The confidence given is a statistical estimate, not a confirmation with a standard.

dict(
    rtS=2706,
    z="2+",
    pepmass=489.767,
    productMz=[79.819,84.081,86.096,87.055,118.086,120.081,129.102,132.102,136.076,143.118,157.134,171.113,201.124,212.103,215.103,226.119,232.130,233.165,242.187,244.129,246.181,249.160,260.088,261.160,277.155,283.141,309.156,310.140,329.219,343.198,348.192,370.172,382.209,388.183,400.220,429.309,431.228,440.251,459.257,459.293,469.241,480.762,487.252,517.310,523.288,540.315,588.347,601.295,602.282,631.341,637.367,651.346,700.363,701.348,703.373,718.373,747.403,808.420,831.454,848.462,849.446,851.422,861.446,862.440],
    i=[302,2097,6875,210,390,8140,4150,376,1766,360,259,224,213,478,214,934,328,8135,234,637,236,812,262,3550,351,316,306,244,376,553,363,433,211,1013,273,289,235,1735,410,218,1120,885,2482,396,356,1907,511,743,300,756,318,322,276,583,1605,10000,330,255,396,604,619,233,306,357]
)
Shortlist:
1. FISGDKVNV, probability 99%
Molecular formula: C44H71N11O14 | Monoisotopic mass: 977.5182 Da | Bond coverage: 6 of 8 | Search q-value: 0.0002 | Organism: Homo sapiens | Order taken from the database: G4-D5, K6-V7
Identified fragments: y7 (718.37) | F immonium (120.08) | a2 (233.17) | L/I immonium (86.10) | b2 (261.16) | K-NH3 immonium (84.08) | int. SGDK (388.18) | prec-H2O(2+) (480.76) | y6 (631.34) | int. DK (244.13) | y7-NH3 (701.35) | y8 (831.45) | y1 (118.09) | b3 (348.19) | b7 (747.40) | y2 (232.13) | b8 (861.45) | y7-H2O (700.36) | int. GDKV (400.22) | int. SGD (260.09) | b8(2+) (431.23) | y4 (459.29) | y2-NH3 (215.10) | int. IS (201.12) | N immonium (87.06)
Likely interfering peptide: KLSPNPPNL [z=2] - y1 (132.10) | b2 (242.19) | b3 (329.22) | y3 (343.20) | y4 (440.25) | b5 (540.32) | b6 (637.37) | y6 (651.35) | b8 (848.46)

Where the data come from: The sample comes from Homo sapiens. Conditions of this sample: run type: fraction series; strain: SK-N-MC expressing HLA-A*02:01; material: cells; health: Ewing sarcoma; treatment: interferon gamma; dose: 100 IU/mL; time: 24 h; extract: HLA class I peptides (bb7.2 immunoprecipitation); fraction: 5. No protease was added before measurement. The mass spectrometer used was Orbitrap Fusion, with HCD as the fragmentation method.